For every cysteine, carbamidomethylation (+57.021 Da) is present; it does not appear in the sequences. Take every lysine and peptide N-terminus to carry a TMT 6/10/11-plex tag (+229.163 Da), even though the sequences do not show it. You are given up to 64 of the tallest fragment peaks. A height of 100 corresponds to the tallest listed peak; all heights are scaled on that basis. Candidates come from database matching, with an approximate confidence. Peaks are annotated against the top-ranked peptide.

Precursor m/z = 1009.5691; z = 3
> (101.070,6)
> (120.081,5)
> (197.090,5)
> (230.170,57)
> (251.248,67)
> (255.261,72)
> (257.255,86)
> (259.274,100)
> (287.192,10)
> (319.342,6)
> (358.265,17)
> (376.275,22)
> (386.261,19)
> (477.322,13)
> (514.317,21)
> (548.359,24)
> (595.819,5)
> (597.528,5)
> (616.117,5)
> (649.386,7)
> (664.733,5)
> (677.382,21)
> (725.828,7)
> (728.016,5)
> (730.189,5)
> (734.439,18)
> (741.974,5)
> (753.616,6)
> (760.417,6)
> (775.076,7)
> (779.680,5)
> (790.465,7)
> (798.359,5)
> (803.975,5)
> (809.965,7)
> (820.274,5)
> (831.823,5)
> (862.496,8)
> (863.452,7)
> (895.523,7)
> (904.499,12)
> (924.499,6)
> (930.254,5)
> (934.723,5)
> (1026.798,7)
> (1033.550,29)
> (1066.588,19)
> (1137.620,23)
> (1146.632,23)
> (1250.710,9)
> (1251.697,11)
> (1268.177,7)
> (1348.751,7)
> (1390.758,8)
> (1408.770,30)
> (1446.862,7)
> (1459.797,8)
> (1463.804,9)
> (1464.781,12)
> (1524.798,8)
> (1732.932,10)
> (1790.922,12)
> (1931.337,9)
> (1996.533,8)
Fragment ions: 101.070 Imm-Q, 120.081 Imm-F, 230.170 intact tag, 287.192 b1+, 358.265 a2+, 376.275 y1+, 386.261 b2+, 477.322 y2+, 514.317 b3+, 548.359 y3+, 649.386 a4+, 677.382 b4+, 734.439 y4+, 790.465 b5+, 809.965 b10++, 862.496 y5+, 904.499 b6+, 1033.550 b7+, 1066.588 y7+, 1137.620 y8+, 1146.632 b8+, 1250.710 y9+, 1390.758 y11-H2O+, 1408.770 y11+
Top candidate: GVQYLNEIKDSAIAGFQWATK
Confidence: 0.99
Formula: C131[13C]12H223N30[15N]3O38 | Theoretical neutral mass: 3025.6845 Da | Mass error: +0.3 ppm | Intensity explained: 42% | Species: Mytilus galloprovincialis | Neutral mass: 3025.685 Da | Stretches of unproven order: K9-D10, S11-A12, G15-F16

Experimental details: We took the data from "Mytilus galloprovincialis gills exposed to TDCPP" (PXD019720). Biological source: Mytilus galloprovincialis. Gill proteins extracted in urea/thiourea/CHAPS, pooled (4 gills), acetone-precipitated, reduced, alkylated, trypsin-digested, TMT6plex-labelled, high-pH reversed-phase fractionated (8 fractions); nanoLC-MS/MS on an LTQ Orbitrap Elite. Conditions of this sample: run type: fraction series; material: gills; mixed conditions: control, solvent control (acetone) and TDCPP 10 µg/L at 7 and 28 days; extract: high pH reversed-phase peptide fraction; fraction: fraction 8. Protein digestion was performed with trypsin. The instrument in this experiment was LTQ Orbitrap Elite.